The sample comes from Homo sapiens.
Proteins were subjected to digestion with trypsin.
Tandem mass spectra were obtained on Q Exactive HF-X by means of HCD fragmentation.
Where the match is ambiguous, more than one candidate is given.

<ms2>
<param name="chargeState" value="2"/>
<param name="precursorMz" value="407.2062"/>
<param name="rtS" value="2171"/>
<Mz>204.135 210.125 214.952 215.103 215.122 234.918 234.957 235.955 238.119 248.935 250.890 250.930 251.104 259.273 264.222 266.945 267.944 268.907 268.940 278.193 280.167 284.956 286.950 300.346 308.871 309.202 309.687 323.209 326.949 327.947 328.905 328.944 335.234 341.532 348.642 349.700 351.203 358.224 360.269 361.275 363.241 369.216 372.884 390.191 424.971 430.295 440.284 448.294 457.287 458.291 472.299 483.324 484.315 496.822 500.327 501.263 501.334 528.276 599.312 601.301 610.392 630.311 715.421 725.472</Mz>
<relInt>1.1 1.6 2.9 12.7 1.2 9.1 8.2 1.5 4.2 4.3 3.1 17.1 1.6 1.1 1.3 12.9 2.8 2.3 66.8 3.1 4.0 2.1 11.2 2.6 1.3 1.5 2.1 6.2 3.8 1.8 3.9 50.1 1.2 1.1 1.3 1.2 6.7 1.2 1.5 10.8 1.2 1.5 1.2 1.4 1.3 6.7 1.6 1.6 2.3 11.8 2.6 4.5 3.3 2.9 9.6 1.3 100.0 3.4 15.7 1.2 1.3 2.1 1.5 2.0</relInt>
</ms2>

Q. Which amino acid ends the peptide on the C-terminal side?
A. Lysine, K.

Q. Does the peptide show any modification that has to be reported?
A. Reportable modification: yes; phosphorylation on S4 and a SILAC label on K7.

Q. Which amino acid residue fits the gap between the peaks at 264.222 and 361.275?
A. Between the peaks lies a gap of 97.053, matching proline (P), for which the residue mass is 97.053.

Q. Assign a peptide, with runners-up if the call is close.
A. DVAS[Phospho]PLK[Label:2H(4)]
Probability correct: 0.98
Runners-up: none in contention

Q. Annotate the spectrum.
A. 501.334 y5-H3PO4 | 599.312 y5 | 215.103 b2 | 361.275 y3 | 430.295 y4-H3PO4 | 528.276 y4 | 264.222 y2

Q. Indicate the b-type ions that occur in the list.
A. b2.

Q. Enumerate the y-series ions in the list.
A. y2, y3, y4 and y5.

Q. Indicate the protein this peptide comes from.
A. Nucleoporin NUP188 (NUP188, Q5SRE5), residues 66 to 72.

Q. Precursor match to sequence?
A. Against the calculated m/z of 407.2064, the error is -0.5 ppm.